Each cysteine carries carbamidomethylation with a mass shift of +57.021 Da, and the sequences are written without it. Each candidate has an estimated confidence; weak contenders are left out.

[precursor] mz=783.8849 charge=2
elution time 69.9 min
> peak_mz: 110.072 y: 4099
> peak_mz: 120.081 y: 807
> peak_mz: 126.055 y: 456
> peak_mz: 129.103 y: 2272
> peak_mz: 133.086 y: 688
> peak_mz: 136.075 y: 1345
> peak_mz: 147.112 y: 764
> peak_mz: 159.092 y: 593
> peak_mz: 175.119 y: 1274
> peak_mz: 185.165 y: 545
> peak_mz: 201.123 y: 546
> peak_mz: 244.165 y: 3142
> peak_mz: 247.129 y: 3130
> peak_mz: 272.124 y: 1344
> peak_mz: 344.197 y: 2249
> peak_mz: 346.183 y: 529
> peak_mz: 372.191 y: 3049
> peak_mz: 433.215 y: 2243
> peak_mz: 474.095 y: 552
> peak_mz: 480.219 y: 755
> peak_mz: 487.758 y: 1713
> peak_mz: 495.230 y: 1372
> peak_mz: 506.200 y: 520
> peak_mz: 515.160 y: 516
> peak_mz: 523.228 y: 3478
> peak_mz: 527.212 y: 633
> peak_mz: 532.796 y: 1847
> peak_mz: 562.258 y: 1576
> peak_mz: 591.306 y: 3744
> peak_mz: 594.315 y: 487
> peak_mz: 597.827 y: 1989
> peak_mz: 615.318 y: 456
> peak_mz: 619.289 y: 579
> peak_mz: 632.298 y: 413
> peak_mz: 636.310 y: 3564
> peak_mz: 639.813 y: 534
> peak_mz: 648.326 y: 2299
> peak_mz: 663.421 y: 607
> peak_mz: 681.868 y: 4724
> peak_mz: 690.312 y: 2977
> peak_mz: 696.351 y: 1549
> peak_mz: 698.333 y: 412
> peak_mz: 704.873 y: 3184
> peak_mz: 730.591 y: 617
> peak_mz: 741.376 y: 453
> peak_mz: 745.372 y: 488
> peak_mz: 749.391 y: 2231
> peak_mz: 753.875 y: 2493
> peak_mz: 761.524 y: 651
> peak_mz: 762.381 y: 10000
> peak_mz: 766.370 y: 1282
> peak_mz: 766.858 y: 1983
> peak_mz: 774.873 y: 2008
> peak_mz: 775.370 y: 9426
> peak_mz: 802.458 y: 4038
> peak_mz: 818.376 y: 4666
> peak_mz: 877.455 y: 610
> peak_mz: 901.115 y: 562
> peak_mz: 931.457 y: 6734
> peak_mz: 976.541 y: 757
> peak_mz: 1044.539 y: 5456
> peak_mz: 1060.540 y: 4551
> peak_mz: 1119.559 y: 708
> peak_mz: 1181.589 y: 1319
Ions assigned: Imm-H = 110.072; y1 = 175.119; b2 = 272.124; y3 = 346.183; y4 = 433.215; a4 = 495.230; b4-NH3 = 506.200; b4 = 523.228; y5 = 562.258; y10++ = 591.306; b5-NH3 = 619.289; b5 = 636.310; b11++ = 639.813; y11++ = 648.326; y6 = 690.312; y12-NH3++ = 696.351; y12++ = 704.873; b6 = 749.391; parent-H2O++ = 774.873; parent-NH3++ = 775.370; y7 = 818.376; b7 = 877.455; y8 = 931.457; y9 = 1044.539; y10 = 1181.589
What it could be:
#1 [Carbamyl]-DLNHLLQQESGNR	0.99
Elemental formula: C63H103N23O24 | Precursor error: +0.4 ppm | Protein: ERC protein 2 (ERC2, O15083) | Observed mass: 1565.755 Da | Residues whose order the peaks leave open: none

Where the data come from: Species: Homo sapiens. Sample conditions: strain: U2OS; extract: His10-SUMO-2 conjugate purification (denaturing). The protease here was trypsin. Fragmented using HCD.